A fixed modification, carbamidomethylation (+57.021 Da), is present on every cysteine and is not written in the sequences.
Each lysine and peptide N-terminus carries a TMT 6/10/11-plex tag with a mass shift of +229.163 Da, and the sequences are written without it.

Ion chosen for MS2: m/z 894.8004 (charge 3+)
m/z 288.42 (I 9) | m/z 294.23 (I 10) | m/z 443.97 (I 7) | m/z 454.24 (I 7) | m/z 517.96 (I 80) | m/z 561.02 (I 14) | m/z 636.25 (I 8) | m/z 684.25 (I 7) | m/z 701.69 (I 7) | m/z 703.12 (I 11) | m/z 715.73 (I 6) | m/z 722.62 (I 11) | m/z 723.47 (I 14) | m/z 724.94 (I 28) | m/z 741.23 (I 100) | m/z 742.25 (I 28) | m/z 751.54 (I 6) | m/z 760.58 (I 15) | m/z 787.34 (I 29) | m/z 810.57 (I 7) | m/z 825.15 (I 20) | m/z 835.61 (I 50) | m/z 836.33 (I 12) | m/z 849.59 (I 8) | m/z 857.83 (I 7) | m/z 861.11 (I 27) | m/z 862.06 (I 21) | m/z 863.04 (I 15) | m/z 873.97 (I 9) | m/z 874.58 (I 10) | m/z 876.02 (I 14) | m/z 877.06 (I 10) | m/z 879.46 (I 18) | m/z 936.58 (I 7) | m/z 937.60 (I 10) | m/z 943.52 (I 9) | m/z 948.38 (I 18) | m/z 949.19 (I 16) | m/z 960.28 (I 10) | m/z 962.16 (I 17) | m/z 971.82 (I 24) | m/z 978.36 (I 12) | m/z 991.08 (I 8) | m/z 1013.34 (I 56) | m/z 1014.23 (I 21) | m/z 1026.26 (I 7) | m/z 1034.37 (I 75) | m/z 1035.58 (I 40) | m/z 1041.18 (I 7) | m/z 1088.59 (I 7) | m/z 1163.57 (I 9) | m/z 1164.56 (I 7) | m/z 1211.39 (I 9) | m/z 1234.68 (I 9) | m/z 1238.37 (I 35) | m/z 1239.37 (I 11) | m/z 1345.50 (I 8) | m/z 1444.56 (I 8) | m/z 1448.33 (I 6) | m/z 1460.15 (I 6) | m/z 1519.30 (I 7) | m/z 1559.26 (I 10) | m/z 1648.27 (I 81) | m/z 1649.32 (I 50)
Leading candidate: TTEPEPEPQPIAEPPVPPSGDLR
Est. probability: 0.90
Modified residues: only the fixed ones
Intensity explained: 53%
Taxon: Mus musculus
Observed mass: 2681.379 Da
Order taken from the database: T1-E3, P4-E5, P6-E7, P8-Q9, P10-I11, P15-V16, P17-R23
Explained peaks: 741.23 = y7; 937.60 = y9; 1034.37 = y10; 517.96 = y10 2+; 1163.57 = y11; 1234.68 = y12; 1444.56 = y14; 722.62 = y14 2+; 835.61 = y16 2+; 948.38 = y18 2+; 561.02 = b3; 787.34 = b5; 1238.37 = b9; 724.94 = b11 2+; 760.58 = b12 2+; 825.15 = b13 2+; 971.82 = b16 2+; 715.73 = b11-H2O 2+; 751.54 = b12-H2O 2+; 1013.34 = b7 or y19 2+; 742.25 = y7 13C; 1164.56 = y11 13C; 1239.37 = b9 13C

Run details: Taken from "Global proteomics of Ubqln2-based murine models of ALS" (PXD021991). Species in the dataset: Homo sapiens and Mus musculus. Experimental condition: material: hippocampus; tmt channels: Ubqln2 knockout and wild type littermates mixed; method: TMT10-plex SPS-MS3, Orbitrap Fusion; fraction: 4. Digestion enzyme: trypsin. Precursor fragmentation: CID. Low-resolution MS/MS; allow 0.5 m/z on fragment masses.